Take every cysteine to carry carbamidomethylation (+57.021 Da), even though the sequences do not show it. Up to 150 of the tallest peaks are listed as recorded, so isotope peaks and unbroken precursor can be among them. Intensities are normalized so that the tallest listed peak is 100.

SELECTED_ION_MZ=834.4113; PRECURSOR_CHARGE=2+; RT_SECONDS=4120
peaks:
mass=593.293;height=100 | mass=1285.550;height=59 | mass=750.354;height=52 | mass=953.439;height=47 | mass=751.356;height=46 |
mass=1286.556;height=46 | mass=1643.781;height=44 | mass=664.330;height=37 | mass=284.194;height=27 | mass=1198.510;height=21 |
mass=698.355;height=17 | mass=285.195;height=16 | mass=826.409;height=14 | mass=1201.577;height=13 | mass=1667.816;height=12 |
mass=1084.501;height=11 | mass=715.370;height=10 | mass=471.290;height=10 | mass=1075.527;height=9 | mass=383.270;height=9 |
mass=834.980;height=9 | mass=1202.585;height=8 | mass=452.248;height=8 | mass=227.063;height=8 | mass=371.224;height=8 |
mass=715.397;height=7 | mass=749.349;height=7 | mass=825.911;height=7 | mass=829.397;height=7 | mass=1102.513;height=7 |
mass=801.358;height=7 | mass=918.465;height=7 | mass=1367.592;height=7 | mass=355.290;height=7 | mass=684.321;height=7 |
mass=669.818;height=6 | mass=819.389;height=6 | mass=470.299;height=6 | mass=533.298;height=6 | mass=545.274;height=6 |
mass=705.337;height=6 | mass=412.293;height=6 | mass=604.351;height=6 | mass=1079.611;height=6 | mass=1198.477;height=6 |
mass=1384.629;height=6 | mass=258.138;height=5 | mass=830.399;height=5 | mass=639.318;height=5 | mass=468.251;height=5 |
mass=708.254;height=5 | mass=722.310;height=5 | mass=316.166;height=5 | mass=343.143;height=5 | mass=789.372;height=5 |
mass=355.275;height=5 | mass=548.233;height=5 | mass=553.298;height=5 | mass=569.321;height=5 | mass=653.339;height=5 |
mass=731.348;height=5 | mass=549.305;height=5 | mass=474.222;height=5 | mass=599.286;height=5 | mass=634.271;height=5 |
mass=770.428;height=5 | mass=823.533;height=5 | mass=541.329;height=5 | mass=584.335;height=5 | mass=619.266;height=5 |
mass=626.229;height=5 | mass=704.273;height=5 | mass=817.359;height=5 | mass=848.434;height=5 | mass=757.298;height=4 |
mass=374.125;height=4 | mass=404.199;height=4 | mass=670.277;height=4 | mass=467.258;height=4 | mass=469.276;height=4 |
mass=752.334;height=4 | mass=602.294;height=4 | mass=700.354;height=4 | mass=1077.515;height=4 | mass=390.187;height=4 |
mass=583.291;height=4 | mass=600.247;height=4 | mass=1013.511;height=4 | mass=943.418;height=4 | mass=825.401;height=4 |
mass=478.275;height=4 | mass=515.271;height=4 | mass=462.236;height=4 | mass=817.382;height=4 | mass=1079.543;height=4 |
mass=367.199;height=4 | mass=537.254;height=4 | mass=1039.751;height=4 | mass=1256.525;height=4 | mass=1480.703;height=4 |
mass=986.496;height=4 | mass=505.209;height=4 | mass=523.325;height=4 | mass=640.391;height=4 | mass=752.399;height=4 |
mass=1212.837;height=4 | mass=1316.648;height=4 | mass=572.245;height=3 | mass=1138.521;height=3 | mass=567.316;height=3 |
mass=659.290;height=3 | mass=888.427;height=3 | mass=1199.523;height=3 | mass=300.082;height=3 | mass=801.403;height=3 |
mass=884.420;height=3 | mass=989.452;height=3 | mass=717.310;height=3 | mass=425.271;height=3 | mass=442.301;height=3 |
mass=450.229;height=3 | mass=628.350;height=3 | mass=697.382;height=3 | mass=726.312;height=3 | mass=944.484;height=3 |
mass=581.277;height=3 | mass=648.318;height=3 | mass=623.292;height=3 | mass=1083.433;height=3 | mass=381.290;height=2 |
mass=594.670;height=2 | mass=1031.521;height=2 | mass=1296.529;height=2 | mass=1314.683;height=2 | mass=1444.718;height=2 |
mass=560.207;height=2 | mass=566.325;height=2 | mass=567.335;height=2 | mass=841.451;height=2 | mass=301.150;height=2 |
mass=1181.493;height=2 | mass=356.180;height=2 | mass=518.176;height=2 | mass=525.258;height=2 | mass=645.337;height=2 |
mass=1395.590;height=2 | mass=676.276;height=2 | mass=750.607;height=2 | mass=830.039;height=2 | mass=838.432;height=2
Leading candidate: GLLVSNMMASAPEYGK (firm, 99%)
Monoisotopic mass: 1666.8059 Da | Organism: Flavobacterium johnsoniae | Precursor neutral mass: 1666.808 Da | Order not shown by the fragments: G1-L2, M8-S10, P12-E13, Y14-K16
Ion assignments: y5 at 593.29 | y12 at 1285.55 | y9 at 953.44 | y12 iso1 at 1286.56 | y6 at 664.33 | b3 at 284.19 | y11 at 1198.51 | b7-17 at 698.36 | parent at 1667.82 | y10 at 1084.50 | b7 at 715.37 | b11 at 1075.53 | b4 at 383.27 | y14^2+ at 749.35 | parent-17^2+ at 825.91 | b8-17 at 829.40 | y13-17 at 1367.59 | b5 at 470.30 | y13 at 1384.63 | b8-17 iso1 at 830.40 | y12-18^2+ at 634.27 | b6 at 584.34 | parent-18^2+ at 825.40 | y3 at 367.20 | y14-17 at 1480.70 | b10-18 at 986.50 | b6-17 at 567.32 | y11 iso1 at 1199.52 | a5 at 442.30 | b7-18 at 697.38 | b6-18 at 566.33 | internal-VSN at 301.15 | y11-17 at 1181.49

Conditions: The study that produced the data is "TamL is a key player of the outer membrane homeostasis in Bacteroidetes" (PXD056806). The material is from Flavobacterium johnsoniae. Experimental condition: medium: CYE medium. Digestion of the proteins employed trypsin. MS/MS acquired on timsTOF Pro.